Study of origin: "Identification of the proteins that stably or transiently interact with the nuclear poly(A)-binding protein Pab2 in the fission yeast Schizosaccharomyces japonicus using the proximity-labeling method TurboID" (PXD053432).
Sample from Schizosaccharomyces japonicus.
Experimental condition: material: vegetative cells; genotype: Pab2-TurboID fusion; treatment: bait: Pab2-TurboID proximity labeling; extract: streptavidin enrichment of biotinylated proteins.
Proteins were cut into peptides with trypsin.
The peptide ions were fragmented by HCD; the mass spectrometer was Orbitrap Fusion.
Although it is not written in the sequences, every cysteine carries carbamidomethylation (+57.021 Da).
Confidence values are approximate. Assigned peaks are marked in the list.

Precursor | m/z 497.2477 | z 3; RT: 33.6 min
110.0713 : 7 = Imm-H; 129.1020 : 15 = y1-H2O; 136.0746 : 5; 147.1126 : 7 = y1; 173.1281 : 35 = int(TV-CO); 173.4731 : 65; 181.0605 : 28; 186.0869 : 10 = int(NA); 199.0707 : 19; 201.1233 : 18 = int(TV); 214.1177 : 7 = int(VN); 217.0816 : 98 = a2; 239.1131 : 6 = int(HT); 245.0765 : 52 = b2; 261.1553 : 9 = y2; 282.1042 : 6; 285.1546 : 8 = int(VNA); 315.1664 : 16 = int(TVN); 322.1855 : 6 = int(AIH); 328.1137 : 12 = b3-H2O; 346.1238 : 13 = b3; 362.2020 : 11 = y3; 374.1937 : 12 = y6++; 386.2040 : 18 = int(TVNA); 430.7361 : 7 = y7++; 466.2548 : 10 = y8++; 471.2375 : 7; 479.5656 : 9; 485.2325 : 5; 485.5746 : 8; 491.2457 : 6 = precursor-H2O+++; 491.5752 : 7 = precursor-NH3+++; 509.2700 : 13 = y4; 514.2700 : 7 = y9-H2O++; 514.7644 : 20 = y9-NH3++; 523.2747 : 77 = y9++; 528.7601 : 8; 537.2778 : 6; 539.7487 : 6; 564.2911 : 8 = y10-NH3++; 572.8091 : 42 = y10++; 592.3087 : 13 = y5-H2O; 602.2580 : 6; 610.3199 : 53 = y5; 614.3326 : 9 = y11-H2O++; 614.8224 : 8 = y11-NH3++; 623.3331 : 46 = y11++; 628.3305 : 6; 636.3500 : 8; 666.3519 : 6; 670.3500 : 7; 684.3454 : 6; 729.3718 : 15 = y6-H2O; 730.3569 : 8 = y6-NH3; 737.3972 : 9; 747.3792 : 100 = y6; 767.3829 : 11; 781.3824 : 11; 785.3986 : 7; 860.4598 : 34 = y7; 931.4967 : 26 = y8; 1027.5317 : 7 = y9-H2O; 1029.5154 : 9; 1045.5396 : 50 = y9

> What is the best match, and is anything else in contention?
- DETVNAIHTFTNK, probability 0.99

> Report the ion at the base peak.
m/z 747.3792 = y6; the last 6 residues (HTFTNK), charge 1+.

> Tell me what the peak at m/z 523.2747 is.
The ion y9++ accounts for m/z 523.2747: the last 9 residues (NAIHTFTNK), charge 2+.

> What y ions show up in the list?
y1, y2, y3, y4, y5, y6, y7, y8, y9, y10 and y11.